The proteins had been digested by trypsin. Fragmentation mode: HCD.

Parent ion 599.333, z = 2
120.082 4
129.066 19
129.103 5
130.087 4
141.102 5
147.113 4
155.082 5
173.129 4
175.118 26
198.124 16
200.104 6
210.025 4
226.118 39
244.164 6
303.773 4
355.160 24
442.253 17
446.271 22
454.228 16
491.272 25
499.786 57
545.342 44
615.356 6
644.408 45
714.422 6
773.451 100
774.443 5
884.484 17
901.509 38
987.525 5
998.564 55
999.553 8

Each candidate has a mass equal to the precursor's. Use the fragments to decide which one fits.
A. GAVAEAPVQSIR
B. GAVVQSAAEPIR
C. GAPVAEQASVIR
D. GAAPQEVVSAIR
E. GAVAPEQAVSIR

D = GAAPQEVVSAIR.

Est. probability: 0.99
Fragment matches: 129.07 is b2 | 175.12 is y1 | 198.12 is int PQ-CO | 200.10 is b3 | 226.12 is int PQ | 355.16 is int PQE | 442.25 is y8-H2O++ | 446.27 is y4 | 454.23 is int PQEV | 491.27 is y9-NH3++ | 499.79 is y9++ | 545.34 is y5 | 644.41 is y6 | 773.45 is y7 | 884.48 is y8-NH3 | 901.51 is y8 | 998.56 is y9